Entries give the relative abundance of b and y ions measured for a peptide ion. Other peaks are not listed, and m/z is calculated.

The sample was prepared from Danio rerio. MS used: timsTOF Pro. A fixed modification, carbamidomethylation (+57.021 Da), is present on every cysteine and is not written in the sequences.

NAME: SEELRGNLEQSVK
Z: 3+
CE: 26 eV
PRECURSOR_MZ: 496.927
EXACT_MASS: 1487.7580
mass,rel_int,annotation
246.1812,13,y2
308.1585,29,b5^2+
333.2133,33,y3
346.1245,25,b3
352.2029,14,y6^2+
393.6907,31,b7^2+
450.2327,28,b8^2+
461.2718,28,y4
515.7856,33,y9^2+
572.3276,95,y10^2+
590.3144,35,y5
615.3097,15,b5
622.2993,7,b11^2+
636.8489,100,y11^2+
672.3311,28,b6
701.3702,29,y12^2+
703.3985,14,y6
786.3741,24,b7
817.4414,28,y7
874.4629,9,y8
899.4581,19,b8
1028.5007,18,b9
1156.5593,13,b10

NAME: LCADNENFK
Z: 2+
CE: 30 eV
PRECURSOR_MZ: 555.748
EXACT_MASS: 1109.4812
mass,rel_int,annotation
274.1220,27,b2
408.2242,10,y3
460.1860,38,b4
537.2667,48,y4
651.3097,100,y5
703.2715,45,b6
766.3366,30,y6
817.3145,21,b7
837.3737,80,y7
997.4044,56,y8

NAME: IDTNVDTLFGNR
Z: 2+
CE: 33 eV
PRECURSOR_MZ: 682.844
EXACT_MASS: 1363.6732
mass,rel_int,annotation
229.1183,31,b2
289.1619,28,y2
330.1660,75,b3
346.1833,71,y3
444.2089,43,b4
493.2518,100,y4
543.2773,30,b5
606.3358,35,y5
658.3043,21,b6
707.3835,34,y6
759.3519,13,b7
822.4105,42,y7
872.4360,16,b8
921.4789,29,y8
1035.5217,28,y9
1136.5695,24,y10
1251.5964,5,y11

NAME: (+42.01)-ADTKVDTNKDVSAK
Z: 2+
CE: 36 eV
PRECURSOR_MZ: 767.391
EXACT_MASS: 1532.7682
mass,rel_int,annotation
229.0819,40,b2
305.1819,43,y3
330.1296,55,b3
404.2504,61,y4
458.2245,38,b4
519.2773,71,y5
557.2930,100,b5
647.3723,52,y6
672.3199,50,b6
761.4152,44,y7
773.3676,13,b7
862.4629,27,y8
887.4105,19,b8
977.4898,35,y9
1015.5055,48,b9
1076.5582,31,y10
1130.5323,11,b10
1229.6008,29,b11

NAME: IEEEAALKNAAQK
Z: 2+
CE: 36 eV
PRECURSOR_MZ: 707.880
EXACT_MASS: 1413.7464
mass,rel_int,annotation
243.1339,53,b2
346.2085,29,y3
372.1765,69,b3
417.2456,27,y4
501.2191,76,b4
531.2885,100,y5
572.2562,68,b5
643.2933,30,b6
659.3835,46,y6
756.3774,28,b7
772.4676,46,y7
843.5047,44,y8
914.5418,71,y9
1043.5844,48,y10
1069.5524,27,b10
1140.5895,9,b11
1172.6270,22,y11
1301.6696,22,y12

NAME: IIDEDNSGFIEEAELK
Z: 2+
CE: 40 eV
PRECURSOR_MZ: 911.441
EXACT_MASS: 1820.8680
mass,rel_int,annotation
227.1754,54,b2
260.1969,48,y2
342.2024,45,b3
389.2395,57,y3
460.2766,100,y4
471.2449,45,b4
586.2719,59,b5
589.3192,53,y5
700.3148,22,b6
718.3618,49,y6
787.3469,39,b7
831.4458,58,y7
844.3683,40,b8
978.5142,41,y8
991.4367,60,b9
1035.5356,62,y9
1104.5208,27,b10
1122.5677,10,y10
1233.5634,9,b11
1236.6107,9,y11
1351.6376,20,y12
1362.6060,10,b12
1433.6431,9,b13
1480.6802,18,y13
1595.7072,10,y14

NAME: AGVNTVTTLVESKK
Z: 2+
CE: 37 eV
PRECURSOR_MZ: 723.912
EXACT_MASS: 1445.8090
mass,rel_int,annotation
228.1343,17,b3
275.2078,16,y2
342.1772,23,b4
362.2398,24,y3
443.2249,33,b5
491.2824,67,y4
542.2933,36,b6
590.3508,70,y5
643.3409,22,b7
703.4349,46,y6
744.3887,5,b8
804.4825,48,y7
857.4727,9,b9
905.5302,100,y8
956.5411,8,b10
1004.5986,71,y9
1105.6464,25,y10
1219.6892,17,y11

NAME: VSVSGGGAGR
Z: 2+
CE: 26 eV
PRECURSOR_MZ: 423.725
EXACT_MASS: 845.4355
mass,rel_int,annotation
286.1761,3,b3
360.1990,12,y4
417.2205,7,y5
474.2419,28,y6
487.2511,12,b6
544.2725,19,b7
561.2739,100,y7
660.3423,26,y8
672.3311,8,b9
747.3744,24,y9

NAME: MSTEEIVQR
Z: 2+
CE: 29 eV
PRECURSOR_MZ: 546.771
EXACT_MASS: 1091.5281
mass,rel_int,annotation
219.0798,17,b2
303.1775,3,y2
320.1275,19,b3
402.2459,87,y3
449.1701,4,b4
515.3300,100,y4
578.2126,10,b5
644.3726,59,y5
691.2967,13,b6
773.4152,82,y6
790.3651,19,b7
874.4629,99,y7
961.4949,56,y8

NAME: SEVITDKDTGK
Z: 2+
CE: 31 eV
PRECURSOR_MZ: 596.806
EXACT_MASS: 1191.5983
mass,rel_int,annotation
217.0819,17,b2
305.1819,26,y3
316.1503,100,b3
420.2089,36,y4
429.2344,3,b4
530.2820,10,b5
548.3038,33,y5
645.3090,11,b6
663.3308,23,y6
764.3785,67,y7
773.4039,19,b7
877.4625,29,y8
888.4309,27,b8
976.5309,28,y9
989.4786,3,b9

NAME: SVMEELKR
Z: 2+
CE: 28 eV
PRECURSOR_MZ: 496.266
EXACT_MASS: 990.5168
mass,rel_int,annotation
187.1077,22,b2
303.2139,37,y2
318.1482,26,b3
416.2980,72,y3
447.1908,17,b4
545.3406,100,y4
576.2334,19,b5
674.3832,44,y5
805.4236,66,y6
904.4921,5,y7

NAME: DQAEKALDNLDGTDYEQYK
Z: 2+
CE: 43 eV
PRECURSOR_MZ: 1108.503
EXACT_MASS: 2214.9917
mass,rel_int,annotation
244.0928,100,b2
310.1761,91,y2
315.1299,57,b3
438.2347,55,y3
444.1725,35,b4
567.2773,48,y4
572.2675,47,b5
643.3046,65,b6
730.3406,27,y5
756.3887,51,b7
871.4156,25,b8
985.4585,65,b9
1003.4367,51,y8
1098.5426,16,b10
1213.5696,60,b11

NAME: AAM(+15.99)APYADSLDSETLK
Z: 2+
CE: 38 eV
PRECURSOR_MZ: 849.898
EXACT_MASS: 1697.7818
mass,rel_int,annotation
260.1969,30,y2
290.1169,84,b3
361.1540,100,b4
361.2445,27,y3
458.2068,33,b5
490.2871,25,y4
577.3192,48,y5
621.2701,16,b6
692.3073,42,b7
692.3461,37,y6
805.4302,20,y7
807.3342,13,b8
892.4622,33,y8
894.3662,16,b9
1007.4891,28,y9
1078.5262,7,y10
1122.4772,31,b11
1241.5896,9,y11
1338.5519,6,b13
1338.6423,7,y12
1409.6794,9,y13